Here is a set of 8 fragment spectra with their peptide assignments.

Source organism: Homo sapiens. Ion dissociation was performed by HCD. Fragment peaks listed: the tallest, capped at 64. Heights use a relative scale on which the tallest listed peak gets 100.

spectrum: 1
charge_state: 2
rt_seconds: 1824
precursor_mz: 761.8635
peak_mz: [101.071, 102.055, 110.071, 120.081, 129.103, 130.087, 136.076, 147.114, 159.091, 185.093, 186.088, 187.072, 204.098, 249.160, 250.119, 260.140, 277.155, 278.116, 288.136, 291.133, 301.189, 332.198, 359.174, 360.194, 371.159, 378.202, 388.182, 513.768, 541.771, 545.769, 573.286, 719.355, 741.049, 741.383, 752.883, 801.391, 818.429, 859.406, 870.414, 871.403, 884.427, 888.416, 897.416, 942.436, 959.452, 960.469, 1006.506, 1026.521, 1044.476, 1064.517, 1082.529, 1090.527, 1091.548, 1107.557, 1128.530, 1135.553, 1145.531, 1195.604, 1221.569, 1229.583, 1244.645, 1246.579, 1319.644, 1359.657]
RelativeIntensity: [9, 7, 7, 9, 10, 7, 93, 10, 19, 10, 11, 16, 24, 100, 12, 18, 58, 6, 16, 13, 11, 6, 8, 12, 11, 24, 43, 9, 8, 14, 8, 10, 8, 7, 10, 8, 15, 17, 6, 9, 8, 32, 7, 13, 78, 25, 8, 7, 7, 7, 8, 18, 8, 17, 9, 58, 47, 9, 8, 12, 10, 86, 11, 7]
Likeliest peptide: YLTWASRQEPSQG [near certain]
Precursor mass error: -5.7 ppm; Bond coverage: 10 of 12; Measured neutral mass: 1521.712 Da
Fragment matches: immonium Q 101.071, immonium E 102.055, immonium Y 136.076, immonium W 159.091, internal PS 185.093, y_2-H2O 186.088, y_2-NH3 187.072, y_2 204.098, a_2 249.160, internal TW-CO 260.140, b_2 277.155, internal TW 288.136, y_3 291.133, internal TWA 359.174, b_3-H2O 360.194, y_4-NH3 371.159, b_3 378.202, y_4 388.182, y_7 801.391, y_8-H2O 870.414, y_8 888.416, y_9 959.452, b_8 1006.506, a_9 1107.557, b_9 1135.553, y_10 1145.531, y_11 1246.579, b_11 1319.644, y_12 1359.657

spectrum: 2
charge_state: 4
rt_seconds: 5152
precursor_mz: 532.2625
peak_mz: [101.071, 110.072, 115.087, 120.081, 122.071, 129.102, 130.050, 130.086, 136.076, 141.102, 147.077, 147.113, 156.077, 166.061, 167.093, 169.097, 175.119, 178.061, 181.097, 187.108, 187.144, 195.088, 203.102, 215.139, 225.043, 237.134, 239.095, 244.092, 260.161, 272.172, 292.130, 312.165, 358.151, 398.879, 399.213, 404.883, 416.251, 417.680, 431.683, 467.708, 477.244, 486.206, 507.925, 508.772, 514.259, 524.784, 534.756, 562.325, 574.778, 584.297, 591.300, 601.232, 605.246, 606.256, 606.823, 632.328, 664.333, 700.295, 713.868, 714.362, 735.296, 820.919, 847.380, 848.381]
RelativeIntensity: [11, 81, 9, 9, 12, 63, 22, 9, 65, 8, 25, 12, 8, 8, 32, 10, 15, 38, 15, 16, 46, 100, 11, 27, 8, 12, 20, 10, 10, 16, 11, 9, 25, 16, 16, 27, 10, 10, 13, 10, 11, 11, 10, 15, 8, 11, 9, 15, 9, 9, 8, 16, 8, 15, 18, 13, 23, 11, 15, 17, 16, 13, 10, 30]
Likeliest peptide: GHYQN(+0.98)VVDVREEHSSKLQ [near certain]
Precursor mass error: +1.0 ppm; Bond coverage: 10 of 17; Protein's organism: Homo sapiens; Measured neutral mass: 2125.021 Da
Fragment matches: immonium Q 101.071, immonium H 110.072, y_1-NH3 130.050, immonium Y 136.076, y_1 147.077, a_2 167.093, b_2 195.088, internal QN(+0.98) 244.092, y_2 260.161, internal YQ 292.130, b_3 358.151, y_10^3+ 404.883, internal SSKL 416.251, b_4 486.206, internal VREE 514.259, y_5 562.325, b_5 601.232, y_10^2+ 606.823, y_11^2+ 664.333, y_12^2+ 713.868, y_14^2+ 820.919

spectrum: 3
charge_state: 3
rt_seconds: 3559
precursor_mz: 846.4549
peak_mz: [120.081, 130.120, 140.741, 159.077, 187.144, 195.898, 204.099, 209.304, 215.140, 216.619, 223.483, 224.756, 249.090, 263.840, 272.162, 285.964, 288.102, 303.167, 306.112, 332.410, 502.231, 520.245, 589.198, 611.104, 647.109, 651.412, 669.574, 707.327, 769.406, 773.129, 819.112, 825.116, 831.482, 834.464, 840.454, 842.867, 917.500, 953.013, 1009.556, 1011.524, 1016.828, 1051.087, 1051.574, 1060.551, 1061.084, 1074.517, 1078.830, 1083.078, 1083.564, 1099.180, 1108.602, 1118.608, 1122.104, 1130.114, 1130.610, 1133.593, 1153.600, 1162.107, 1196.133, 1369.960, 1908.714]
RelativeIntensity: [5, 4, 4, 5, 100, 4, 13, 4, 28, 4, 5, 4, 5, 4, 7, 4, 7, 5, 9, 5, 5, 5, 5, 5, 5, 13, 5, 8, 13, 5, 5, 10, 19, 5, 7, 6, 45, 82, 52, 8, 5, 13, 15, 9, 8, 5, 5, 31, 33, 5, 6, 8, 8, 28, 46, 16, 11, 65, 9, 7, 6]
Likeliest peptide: TLGTM(+15.99)IAGDTSGDYRRLLLAIVGQ [very likely]
Precursor mass error: +4.3 ppm; Bond coverage: 11 of 23; Protein's organism: Homo sapiens; Measured neutral mass: 2536.343 Da
Fragment matches: internal GT 159.077, a_2 187.144, y_2 204.099, b_2 215.140, internal TM(+15.99) 249.090, b_3 272.162, internal GTM(+15.99)-H2O 288.102, y_3 303.167, internal GTM(+15.99) 306.112, b_5-H2O 502.231, b_5 520.245, y_11^2+ 651.412, precursor-CH4SO^3+ 825.116, y_15^2+ 831.482, precursor-H2O^3+ 840.454, y_17^2+ 917.500, y_18^2+ 953.013, y_19^2+ 1009.556, y_20^2+ 1083.078, y_22-CH4SO^2+ 1130.114, y_22-CH4SO^2+ 13C 1130.610, y_21^2+ 1133.593, y_22-NH3^2+ 1153.600, y_22^2+ 1162.107, b_23^2+ 1196.133

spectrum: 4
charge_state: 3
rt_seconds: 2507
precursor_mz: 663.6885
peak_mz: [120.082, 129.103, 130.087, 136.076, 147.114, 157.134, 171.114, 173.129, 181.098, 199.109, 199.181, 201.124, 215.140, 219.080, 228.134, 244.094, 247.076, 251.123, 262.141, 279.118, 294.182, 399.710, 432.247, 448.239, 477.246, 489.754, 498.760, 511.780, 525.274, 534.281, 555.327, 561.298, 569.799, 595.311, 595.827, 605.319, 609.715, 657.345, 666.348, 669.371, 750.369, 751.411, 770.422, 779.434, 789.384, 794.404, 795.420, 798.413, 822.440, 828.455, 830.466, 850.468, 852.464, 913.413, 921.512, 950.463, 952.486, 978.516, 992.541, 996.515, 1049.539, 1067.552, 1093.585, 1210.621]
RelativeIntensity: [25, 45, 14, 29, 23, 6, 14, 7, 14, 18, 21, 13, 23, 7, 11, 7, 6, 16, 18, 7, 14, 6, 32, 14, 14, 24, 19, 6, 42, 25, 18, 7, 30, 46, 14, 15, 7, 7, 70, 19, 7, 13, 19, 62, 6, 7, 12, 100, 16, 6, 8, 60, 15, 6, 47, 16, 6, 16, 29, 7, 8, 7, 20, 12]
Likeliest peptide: (+42.01)-MRIINEPTAAAIAYGLDK [near certain]
Precursor mass error: +1.8 ppm; Bond coverage: 12 of 17; Protein's organism: Homo sapiens; Measured neutral mass: 1988.044 Da
Fragment matches: y_1-H2O 129.103, y_1-NH3 130.087, immonium Y 136.076, y_1 147.114, y_2 262.141, y_4 432.247, b_10-H2O^2+ 561.298, y_5 595.311, y_12^2+ 595.827, y_6 666.348, y_7 779.434, y_16^2+ 830.466, y_8 850.468, y_9 921.512, y_10 992.541, y_11 1093.585, b_11 1210.621

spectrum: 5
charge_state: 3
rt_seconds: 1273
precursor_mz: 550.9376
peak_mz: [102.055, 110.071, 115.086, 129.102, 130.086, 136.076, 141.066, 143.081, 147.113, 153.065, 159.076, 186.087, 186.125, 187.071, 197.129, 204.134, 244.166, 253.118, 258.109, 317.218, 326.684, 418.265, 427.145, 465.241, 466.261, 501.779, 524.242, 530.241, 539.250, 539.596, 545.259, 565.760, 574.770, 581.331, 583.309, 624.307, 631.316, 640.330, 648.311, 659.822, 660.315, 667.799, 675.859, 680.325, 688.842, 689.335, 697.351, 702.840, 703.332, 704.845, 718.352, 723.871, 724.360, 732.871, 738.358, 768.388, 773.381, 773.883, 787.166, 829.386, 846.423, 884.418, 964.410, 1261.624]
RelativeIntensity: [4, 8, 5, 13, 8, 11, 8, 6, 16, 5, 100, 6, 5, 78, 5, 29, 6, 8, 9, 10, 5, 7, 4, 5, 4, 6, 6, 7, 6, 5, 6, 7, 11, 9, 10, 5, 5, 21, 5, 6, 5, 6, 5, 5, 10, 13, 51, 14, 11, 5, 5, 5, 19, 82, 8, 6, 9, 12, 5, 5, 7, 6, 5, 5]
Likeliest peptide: DAANNYARGHYTIGK [near certain]
Precursor mass error: -0.0 ppm; Bond coverage: 12 of 14; Measured neutral mass: 1649.791 Da
Fragment matches: immonium H 110.071, internal AA-CO 115.086, y_1-H2O 129.102, y_1-NH3 130.086, immonium Y 136.076, internal AA 143.081, y_1 147.113, a_2 159.076, internal AN 186.087, y_2-H2O 186.125, b_2 187.071, y_2 204.134, b_3 258.109, y_3 317.218, y_4 418.265, y_8^2+ 466.261, y_9^2+ 501.779, precursor-NH3^3+ 545.259, y_5 581.331, y_10^2+ 583.309, y_11^2+ 640.330, b_12^2+ 667.799, y_12-NH3^2+ 688.842, y_12^2+ 697.351, y_13-H2O^2+ 723.871, y_13-NH3^2+ 724.360, y_13^2+ 732.871, y_14^2+ 768.388

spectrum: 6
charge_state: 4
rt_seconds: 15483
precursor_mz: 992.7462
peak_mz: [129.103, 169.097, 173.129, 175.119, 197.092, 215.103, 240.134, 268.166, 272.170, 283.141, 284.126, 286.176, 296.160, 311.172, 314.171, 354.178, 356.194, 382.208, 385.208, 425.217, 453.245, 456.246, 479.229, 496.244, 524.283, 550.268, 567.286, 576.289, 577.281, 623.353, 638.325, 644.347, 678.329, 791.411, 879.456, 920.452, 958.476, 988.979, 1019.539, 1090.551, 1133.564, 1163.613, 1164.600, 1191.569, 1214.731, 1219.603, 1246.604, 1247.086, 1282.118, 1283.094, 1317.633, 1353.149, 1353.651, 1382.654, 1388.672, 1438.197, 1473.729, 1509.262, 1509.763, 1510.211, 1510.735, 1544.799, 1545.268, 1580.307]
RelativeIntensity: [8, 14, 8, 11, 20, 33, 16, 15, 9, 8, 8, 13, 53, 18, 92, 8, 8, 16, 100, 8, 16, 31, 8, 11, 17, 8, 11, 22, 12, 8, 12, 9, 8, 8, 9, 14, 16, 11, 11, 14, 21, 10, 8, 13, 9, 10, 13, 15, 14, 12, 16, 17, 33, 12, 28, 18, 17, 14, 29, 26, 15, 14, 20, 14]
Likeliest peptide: (+42.01)-ATVAANPAAAAAAVAAAAAVTEDREPQHEELPGLDSQWR [very likely]
Precursor mass error: +2.4 ppm; Bond coverage: 17 of 38; Protein's organism: Homo sapiens; Measured neutral mass: 3966.956 Da
Fragment matches: internal PA 169.097, y_1 175.119, b_2-H2O 197.092, b_2 215.103, internal PAA 240.134, internal LPG 268.166, internal ANP 283.141, a_3 286.176, b_3-H2O 296.160, internal PAAA 311.172, b_3 314.171, internal AANP 354.178, internal VAAN 356.194, internal PAAAA 382.208, b_4 385.208, internal PAAAAA 453.245, b_5 456.246, y_4 576.289, b_9-H2O 791.411, y_8 958.476, y_16^2+ 988.979, y_33^3+ 1133.564, y_21^2+ 1246.604, y_22^2+ 1282.118, y_23^2+ 1317.633, y_24^2+ 1353.149, y_24^2+ 13C 1353.651, y_25^2+ 1388.672, y_26^2+ 1438.197, y_27^2+ 1473.729, y_28^2+ 1509.262, y_28^2+ 13C 1509.763, b_32-H2O^2+ 1545.268

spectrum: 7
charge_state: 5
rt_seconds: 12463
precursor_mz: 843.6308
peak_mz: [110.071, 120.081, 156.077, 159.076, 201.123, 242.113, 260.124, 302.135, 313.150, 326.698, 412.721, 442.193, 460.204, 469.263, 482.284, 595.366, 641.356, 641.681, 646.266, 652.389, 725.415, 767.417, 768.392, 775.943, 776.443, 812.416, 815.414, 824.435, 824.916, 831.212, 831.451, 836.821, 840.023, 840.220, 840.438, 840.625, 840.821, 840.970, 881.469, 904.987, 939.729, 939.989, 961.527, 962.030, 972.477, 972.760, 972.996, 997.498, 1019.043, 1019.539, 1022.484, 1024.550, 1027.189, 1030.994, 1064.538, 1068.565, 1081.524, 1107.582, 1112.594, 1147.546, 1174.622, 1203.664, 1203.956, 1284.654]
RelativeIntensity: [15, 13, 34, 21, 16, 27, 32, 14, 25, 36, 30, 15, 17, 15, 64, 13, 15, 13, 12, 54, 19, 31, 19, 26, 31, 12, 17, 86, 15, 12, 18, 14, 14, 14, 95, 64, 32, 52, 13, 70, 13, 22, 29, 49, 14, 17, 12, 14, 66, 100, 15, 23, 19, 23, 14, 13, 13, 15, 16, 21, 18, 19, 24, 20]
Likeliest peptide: TGTAEM(+15.99)SSILEERILGADTSVDLEETGRVLSIGDGIARVH [very likely]
Precursor mass error: +0.1 ppm; Bond coverage: 18 of 39; Protein's organism: Homo sapiens; Measured neutral mass: 4213.118 Da
Fragment matches: immonium H 110.071, y_1 156.077, b_2 159.076, internal SI 201.123, b_3-H2O 242.113, b_3 260.124, internal TAE 302.135, b_4-H2O 313.150, y_6^2+ 326.698, y_8^2+ 412.721, b_5-H2O 442.193, b_5 460.204, y_9^2+ 469.263, y_4 482.284, y_5 595.366, y_18^3+ 641.356, y_6 652.389, y_14^2+ 725.415, y_7 767.417, y_15^2+ 775.943, y_15^2+ 13C 776.443, b_15-H2O^2+ 815.414, y_8 824.435, y_16-H2O^2+ 831.451, precursor-H2O^5+ 840.023, precursor-NH3^5+ 840.220, y_17^2+ 904.987, y_18^2+ 961.527, y_18^2+ 13C 962.030, y_19^2+ 1019.043, y_19^2+ 13C 1019.539, y_10 1024.550, b_20-H2O^2+ 1030.994, y_20^2+ 1068.565, y_31^3+ 1107.582

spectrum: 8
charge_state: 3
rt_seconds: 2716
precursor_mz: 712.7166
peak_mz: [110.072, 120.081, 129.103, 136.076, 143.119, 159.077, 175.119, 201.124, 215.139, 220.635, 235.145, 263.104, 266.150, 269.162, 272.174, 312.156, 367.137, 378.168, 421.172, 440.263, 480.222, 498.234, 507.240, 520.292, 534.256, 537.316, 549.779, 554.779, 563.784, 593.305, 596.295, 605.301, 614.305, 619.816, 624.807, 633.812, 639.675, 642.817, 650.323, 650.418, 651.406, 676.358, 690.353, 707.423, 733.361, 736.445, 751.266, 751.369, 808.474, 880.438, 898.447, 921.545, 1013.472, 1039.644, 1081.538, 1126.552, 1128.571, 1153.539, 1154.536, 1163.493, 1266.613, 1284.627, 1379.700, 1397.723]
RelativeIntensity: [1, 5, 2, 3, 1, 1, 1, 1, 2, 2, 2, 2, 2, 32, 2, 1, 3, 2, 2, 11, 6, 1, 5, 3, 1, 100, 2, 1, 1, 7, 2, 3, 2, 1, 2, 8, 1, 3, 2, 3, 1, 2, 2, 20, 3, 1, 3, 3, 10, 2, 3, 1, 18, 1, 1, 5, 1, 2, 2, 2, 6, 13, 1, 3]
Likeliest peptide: (+42.01)-KDNNLLGRFDLTGIPPAPR [very likely]
Precursor mass error: -9.7 ppm; Bond coverage: 6 of 18; Protein's organism: Homo sapiens; Measured neutral mass: 2135.128 Da
Fragment matches: immonium F 120.081, a_1 143.119, internal TG 159.077, y_1 175.119, internal LT 215.139, y_4^2+ 220.635, internal FD 263.104, internal PPA 266.150, y_5^2+ 269.162, y_2 272.174, y_4 440.263, y_5-NH3 520.292, y_5 537.316, y_7 707.423, y_8 808.474